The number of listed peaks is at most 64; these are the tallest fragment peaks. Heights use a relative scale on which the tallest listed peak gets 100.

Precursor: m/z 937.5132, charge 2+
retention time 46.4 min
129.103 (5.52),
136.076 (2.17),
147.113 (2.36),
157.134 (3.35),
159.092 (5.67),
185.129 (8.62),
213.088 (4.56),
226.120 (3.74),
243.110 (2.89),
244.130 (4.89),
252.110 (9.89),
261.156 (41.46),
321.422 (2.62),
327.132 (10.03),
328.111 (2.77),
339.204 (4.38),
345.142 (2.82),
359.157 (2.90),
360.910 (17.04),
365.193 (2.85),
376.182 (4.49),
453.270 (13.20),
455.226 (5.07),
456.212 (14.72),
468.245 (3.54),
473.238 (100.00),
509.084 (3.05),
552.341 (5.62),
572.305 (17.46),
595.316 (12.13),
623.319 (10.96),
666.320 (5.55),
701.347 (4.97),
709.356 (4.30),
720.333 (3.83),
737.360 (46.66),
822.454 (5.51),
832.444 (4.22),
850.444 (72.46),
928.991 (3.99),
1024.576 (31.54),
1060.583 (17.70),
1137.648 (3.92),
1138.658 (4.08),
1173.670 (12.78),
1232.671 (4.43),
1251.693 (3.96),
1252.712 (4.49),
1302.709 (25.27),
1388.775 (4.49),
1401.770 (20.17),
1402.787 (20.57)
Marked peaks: y1 +K at 147.11, y2 +N at 261.16, y3 +D at 376.18, y4 +P at 473.24, y5 +V at 572.31, y6 +E at 701.35, y9 +PLI at 1024.58, y10 +I at 1137.65, y11 +N at 1251.69, y12 +H at 1388.78, b2 +AL at 185.13, b6 at 623.32, b7 +N at 737.36, b8 +I at 850.44, b10 +PL at 1060.58, b11 +I at 1173.67, b12 +E at 1302.71, b13 +V at 1401.77, y1-H2O at 129.10, y2-NH3 at 244.13, y3-NH3 at 359.16, y4-H2O at 455.23, y4-NH3 at 456.21, b4-H2O at 339.20, b5-H2O at 468.25, b7-NH3 at 720.33, b8-H2O at 832.44, a2 at 157.13, a8 at 822.45, precursor-NH3^2 at 928.99, internal PD at 213.09, internal HN at 252.11, internal PDN at 327.13, internal HNI at 365.19, internal PLIE at 453.27, internal PLIEV at 552.34, y10 M+1 at 1138.66
Peptide: ALATEHNIPLIEVPDNK, almost certain
Calculated monoisotopic mass: 1872.9945 Da; Backbone bonds with an ion: 12 of 16; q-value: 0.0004; From protein: Small ribosomal subunit protein eS12 (rps12, Q54PX9); Protein positions: 72-88; Precursor neutral mass: 1873.012 Da

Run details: Species: Dictyostelium discoideum. The study identifies the PripA-TbcrA complex acting as a Rab GAP cascade during macropinosome maturation in Dictyostelium. Proteins bound to PripA-GFP were pulled down with anti-GFP beads, separated by SDS-PAGE, and each lane was cut into three slices for LC-MS/MS. Proteins were digested with trypsin. Instrument used: Q Exactive. Fragmentation used: HCD.